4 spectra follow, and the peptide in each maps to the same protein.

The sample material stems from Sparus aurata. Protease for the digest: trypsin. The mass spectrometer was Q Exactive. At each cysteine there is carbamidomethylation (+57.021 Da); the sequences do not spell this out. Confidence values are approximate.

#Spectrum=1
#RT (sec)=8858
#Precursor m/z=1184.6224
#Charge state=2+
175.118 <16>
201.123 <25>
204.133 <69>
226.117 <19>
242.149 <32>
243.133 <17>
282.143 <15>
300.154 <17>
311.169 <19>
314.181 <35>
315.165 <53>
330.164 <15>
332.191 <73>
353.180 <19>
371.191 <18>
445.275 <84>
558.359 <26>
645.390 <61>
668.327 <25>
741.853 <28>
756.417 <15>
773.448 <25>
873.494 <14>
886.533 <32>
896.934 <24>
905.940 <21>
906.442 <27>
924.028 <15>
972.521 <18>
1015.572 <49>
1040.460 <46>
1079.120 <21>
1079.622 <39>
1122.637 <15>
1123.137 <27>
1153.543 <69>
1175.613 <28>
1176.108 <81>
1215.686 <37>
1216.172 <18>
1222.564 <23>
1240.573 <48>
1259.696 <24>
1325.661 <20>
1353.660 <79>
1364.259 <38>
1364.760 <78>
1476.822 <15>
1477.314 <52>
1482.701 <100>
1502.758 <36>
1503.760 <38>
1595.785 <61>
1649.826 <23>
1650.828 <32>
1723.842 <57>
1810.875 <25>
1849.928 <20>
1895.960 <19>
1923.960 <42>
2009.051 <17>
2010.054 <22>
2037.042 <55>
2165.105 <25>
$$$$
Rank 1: (pyro)-QALESERNELSIELQSLLQGK
Probability: 99%
Ions assigned: 1482.701 is b13; 445.275 is y4; 1176.108 is p-NH3^2; 1353.660 is b12; 332.191 is y3; 1153.543 is b10; 204.133 is y2; 1595.785 is b14; 645.390 is y6; 1723.842 is b15; 2037.042 is b18; 315.165 is y3-NH3; 1015.572 is y9; 1240.573 is b11; 1040.460 is b9; 1923.960 is b17; 1215.686 is y11; 314.181 is y3-H2O; 242.149 is int LQ; 886.533 is y8; 741.853 is b13^2; 1175.613 is p-H2O^2; 906.442 is b16^2 isotope; 558.359 is y5; 2165.105 is b19; 201.123 is int LS; 668.327 is b12-H2O^2; 1810.875 is b16; 773.448 is y7; 896.934 is b16-H2O^2; 1222.564 is b11-H2O; 2010.054 is a18 isotope; 905.940 is b16^2; 1325.661 is a12; 353.180 is int ELQ-H2O; 1895.960 is a17; 972.521 is y17^2; 371.191 is int ELQ; 243.133 is int LE; 2009.051 is a18; 756.417 is y7-NH3; 330.164 is int LES

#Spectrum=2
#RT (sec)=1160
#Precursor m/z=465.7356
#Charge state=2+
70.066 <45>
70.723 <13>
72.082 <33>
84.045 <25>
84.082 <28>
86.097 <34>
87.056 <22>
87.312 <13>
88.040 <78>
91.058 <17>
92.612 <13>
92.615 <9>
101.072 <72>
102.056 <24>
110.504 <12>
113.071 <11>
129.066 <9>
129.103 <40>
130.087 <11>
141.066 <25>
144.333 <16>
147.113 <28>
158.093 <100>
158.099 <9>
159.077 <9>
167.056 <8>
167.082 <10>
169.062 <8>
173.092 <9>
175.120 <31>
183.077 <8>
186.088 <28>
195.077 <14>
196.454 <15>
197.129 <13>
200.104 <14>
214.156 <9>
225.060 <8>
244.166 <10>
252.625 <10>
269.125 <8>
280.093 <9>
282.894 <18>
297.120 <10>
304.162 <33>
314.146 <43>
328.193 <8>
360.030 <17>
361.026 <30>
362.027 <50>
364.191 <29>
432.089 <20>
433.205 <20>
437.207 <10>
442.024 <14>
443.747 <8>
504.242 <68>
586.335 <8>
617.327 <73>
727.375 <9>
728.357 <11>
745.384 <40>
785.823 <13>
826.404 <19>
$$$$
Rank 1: NAQIAEER
Probability: 99%
Ions assigned: 158.093 is a2; 617.327 is y5; 101.072 is immonium Q; 504.242 is y4; 314.146 is b3; 745.384 is y6; 86.097 is immonium L/I; 304.162 is y2; 175.120 is y1; 364.191 is y6-H2O^2; 186.088 is b2; 84.045 is immonium E-H2O; 102.056 is immonium E; 87.056 is a1; 433.205 is y3; 728.357 is y6-NH3; 252.625 is y4^2; 297.120 is b3-NH3; 727.375 is y6-H2O; 169.062 is b2-NH3

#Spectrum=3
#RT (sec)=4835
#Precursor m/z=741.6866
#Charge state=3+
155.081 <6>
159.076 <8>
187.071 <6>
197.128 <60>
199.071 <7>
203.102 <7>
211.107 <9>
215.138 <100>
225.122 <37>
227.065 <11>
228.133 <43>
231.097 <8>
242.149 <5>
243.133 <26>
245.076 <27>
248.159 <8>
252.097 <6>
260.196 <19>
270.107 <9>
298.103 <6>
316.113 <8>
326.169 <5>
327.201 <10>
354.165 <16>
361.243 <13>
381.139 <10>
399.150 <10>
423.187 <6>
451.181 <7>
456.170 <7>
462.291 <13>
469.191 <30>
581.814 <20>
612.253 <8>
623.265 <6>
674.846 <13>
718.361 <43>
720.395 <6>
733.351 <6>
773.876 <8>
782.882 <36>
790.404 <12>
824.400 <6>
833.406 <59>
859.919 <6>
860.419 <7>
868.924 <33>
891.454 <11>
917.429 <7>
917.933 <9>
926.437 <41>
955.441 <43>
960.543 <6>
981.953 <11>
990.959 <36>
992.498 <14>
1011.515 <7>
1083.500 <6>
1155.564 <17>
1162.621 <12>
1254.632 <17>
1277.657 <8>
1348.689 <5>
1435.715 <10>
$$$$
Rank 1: ELEDATESADAMNREVTTLK
Probability: 99%
Ions assigned: 215.138 is a2; 833.406 is y15^2; 718.361 is y13^2; 926.437 is y17^2; 225.122 is b2-H2O; 990.959 is y18^2; 782.882 is y14^2; 868.924 is y16^2; 469.191 is b4-H2O; 245.076 is int ED; 243.133 is b2; 581.814 is y10^2; 260.196 is y2; 354.165 is b3-H2O; 462.291 is y4; 361.243 is y3; 674.846 is y12^2; 1162.621 is y10; 227.065 is int ED-H2O; 981.953 is y18-H2O^2; 1435.715 is y13; 917.933 is y17-NH3^2; 773.876 is y14-H2O^2; 231.097 is int TE; 316.113 is int EDA; 159.076 is int SA; 1277.657 is y11; 203.102 is int TT; 860.419 is y16-NH3^2; 917.429 is y17-H2O^2; 298.103 is int EDA-H2O; 824.400 is y15-H2O^2; 187.071 is int DA; 960.543 is y8; 859.919 is y16-H2O^2; 1348.689 is y12

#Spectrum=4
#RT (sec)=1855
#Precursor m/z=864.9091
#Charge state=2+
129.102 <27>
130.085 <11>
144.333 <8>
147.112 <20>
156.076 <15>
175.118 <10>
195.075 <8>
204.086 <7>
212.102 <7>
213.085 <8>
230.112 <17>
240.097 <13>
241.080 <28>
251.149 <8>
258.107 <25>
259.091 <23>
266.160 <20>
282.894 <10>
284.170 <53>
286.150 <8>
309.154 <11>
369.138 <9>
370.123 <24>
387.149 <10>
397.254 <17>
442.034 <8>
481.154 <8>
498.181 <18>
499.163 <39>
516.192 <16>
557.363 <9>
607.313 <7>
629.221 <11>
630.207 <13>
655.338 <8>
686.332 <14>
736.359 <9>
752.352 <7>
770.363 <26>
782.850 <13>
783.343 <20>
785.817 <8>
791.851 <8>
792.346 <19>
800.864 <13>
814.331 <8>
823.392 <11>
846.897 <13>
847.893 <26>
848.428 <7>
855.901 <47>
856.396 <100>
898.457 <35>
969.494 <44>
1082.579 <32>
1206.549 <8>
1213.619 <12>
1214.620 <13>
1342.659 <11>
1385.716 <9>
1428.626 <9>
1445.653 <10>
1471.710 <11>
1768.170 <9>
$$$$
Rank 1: QEEEMLAKDEELHK
Probability: 99%
Ions assigned: 856.396 is p-NH3^2; 284.170 is y2; 855.901 is p-H2O^2; 969.494 is y8; 499.163 is b4-NH3; 898.457 is y7; 1082.579 is y9; 241.080 is b2-NH3; 129.102 is y1-H2O; 770.363 is y6; 258.107 is b2; 370.123 is b3-NH3; 259.091 is int EE; 783.343 is b13-NH3^2; 147.112 is y1; 266.160 is y2-H2O; 498.181 is b4-H2O; 397.254 is y3; 230.112 is a2; 516.192 is b4; 782.850 is b13-H2O^2; 240.097 is b2-H2O; 630.207 is b5-NH3; 1214.620 is y10 isotope; 1213.619 is y10; 629.221 is b5-H2O; 130.085 is y1-NH3; 1471.710 is y12; 1342.659 is y11; 1445.653 is b12; 387.149 is b3; 736.359 is y12^2; 1428.626 is b12-NH3; 369.138 is b3-H2O; 791.851 is b13^2; 251.149 is int LH; 814.331 is b7-NH3; 655.338 is y5; 607.313 is y10^2; 752.352 is y6-H2O

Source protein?
Myosin-9 (MYH9, A0A671YF00).